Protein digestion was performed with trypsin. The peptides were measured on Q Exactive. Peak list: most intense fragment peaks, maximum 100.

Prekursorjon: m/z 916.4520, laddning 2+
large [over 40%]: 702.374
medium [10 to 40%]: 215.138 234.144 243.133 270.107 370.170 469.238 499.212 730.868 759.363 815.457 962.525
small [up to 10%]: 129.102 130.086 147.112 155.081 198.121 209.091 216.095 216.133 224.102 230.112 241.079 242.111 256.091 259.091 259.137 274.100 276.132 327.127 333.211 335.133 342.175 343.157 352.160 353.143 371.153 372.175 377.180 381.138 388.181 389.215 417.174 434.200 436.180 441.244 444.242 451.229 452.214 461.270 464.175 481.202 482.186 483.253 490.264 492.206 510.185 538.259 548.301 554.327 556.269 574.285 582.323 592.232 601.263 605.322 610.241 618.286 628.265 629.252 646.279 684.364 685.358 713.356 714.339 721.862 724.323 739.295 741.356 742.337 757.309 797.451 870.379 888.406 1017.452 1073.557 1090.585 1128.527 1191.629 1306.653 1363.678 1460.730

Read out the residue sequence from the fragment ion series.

The uncharged mass of the precursor at m/z 916.4520 (2+) is 1830.889 Da.

Reading the y ions from the C-terminus, with water plus a proton (19.018) as the start:
y1 147.112: +128.094 = K
y2 234.144: +87.032 = S
y3 333.211: +99.067 = V
y4 461.270: +128.059 = Q
y5 548.301: +87.031 = S
y6 605.322: +57.021 = G
y7 702.374: +97.052 = P
y8 815.457: +113.083 = L/I
y9 962.525: +147.068 = F
y10 1090.585: +128.060 = Q
y11 1191.629: +101.044 = T
y12 1306.653: +115.024 = D
y13 1363.678: +57.025 = G
y14 1460.730: +97.052 = P
Beyond the last y ion, up to the whole peptide (MH+): 371.17 = a gap, not read here

Start at 1.007 (a proton) and follow the b series from the N-terminus:
b2 243.133: +242.126 = a gap that may be E + L/I, or K + N (this step gives no order)
b3 372.175: +129.042 = E
b? 870.379: +498.204 = a gap, not read here
b? 1017.452: +147.073 = F

The steps fix <gap 242.126>EPGDTQFLPGSQVSK, where a mass stands for residues that they leave open. I and L are not distinguished.

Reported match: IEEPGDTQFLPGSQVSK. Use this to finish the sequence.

242.126 Da is IE, whose residues add up to 242.127.
Total: 1830.900 Da calculated, 1830.889 Da from the precursor.

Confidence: very high, 99%
Fragment annotation: 147.112 -> y1, 234.144 -> y2, 333.211 -> y3, 461.270 -> y4, 548.301 -> y5, 605.322 -> y6, 702.374 -> y7, 815.457 -> y8, 962.525 -> y9, 1090.585 -> y10, 1191.629 -> y11, 1306.653 -> y12, 1363.678 -> y13, 1460.730 -> y14, 730.868 -> y14++, 243.133 -> b2, 372.175 -> b3, 870.379 -> b8, 1017.452 -> b9, 129.102 -> y1-H2O, 130.086 -> y1-NH3, 216.133 -> y2-H2O, 444.242 -> y4-NH3, 684.364 -> y7-H2O, 797.451 -> y8-H2O, 1073.557 -> y10-NH3, 721.862 -> y14-H2O++, 215.138 -> a2, 155.081 -> internal PG, 216.095 -> internal SQ, 224.102 -> internal PGS-H2O, 230.112 -> internal TQ, 241.079 -> internal EE-H2O, 242.111 -> internal PGS, 256.091 -> internal GDT-H2O, 259.091 -> internal EE, 270.107 -> internal PGD, 274.100 -> internal GDT, 276.132 -> internal QF, 370.170 -> internal PGSQ, 371.153 -> internal PGDT, 377.180 -> internal TQF, 389.215 -> internal QFL, 469.238 -> internal PGSQV, 490.264 -> internal TQFL, 492.206 -> internal DTQF, 499.212 -> internal PGDTQ, 556.269 -> internal PGSQVS, 646.279 -> internal PGDTQF